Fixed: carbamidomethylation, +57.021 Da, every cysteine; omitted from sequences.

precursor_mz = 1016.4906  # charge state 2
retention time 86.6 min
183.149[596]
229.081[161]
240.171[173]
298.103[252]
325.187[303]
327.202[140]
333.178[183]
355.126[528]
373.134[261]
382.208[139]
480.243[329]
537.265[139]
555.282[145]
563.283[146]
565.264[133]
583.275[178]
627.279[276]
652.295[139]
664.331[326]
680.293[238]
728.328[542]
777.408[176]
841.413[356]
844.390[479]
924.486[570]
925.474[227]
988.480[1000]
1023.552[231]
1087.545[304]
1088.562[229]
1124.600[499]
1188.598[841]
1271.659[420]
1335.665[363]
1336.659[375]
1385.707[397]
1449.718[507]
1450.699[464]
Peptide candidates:
#1 [+27.9949]-EASGPINFTVFLTM[+15.9949]FGEK (prob. 0.85)
#2 another sequence or form (prob. 0.15)
Calculated monoisotopic mass: 2030.9659 Da; Precursor mass error: +0.4 ppm; Explained intensity: 82%; Cleavages seen: 12 of 17; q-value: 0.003
Marked peaks: 229.08 b2 | 298.10 b3-H2O | 325.19 PIN internal | 333.18 y3 | 355.13 b4-H2O | 373.13 b4 | 382.21 GPIN internal | 480.24 y4 | 563.28 y5-CH4SO | 565.26 b6-H2O | 583.28 b6 | 627.28 y5 | 664.33 y6-CH4SO | 680.29 b7-NH3 | 728.33 y6 | 777.41 y7-CH4SO | 841.41 y7 | 844.39 b8 | 924.49 y8-CH4SO | 988.48 y8 | 1023.55 y9-CH4SO | 1087.55 y9 | 1124.60 y10-CH4SO | 1188.60 y10 | 1271.66 y11-CH4SO | 1335.67 y11 | 1336.66 y11 isotope | 1385.71 y12-CH4SO | 1449.72 y12

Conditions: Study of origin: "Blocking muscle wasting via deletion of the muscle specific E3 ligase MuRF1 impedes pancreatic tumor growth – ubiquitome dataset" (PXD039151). The origin of the sample is Mus musculus. Conditions of this sample: material: tibialis anterior muscle (pooled); extract: diGly (K-ε-GG) ubiquitin remnant peptide enrichment. The digesting enzyme was trypsin. Instrument: Orbitrap Fusion Lumos (fragmentation by HCD).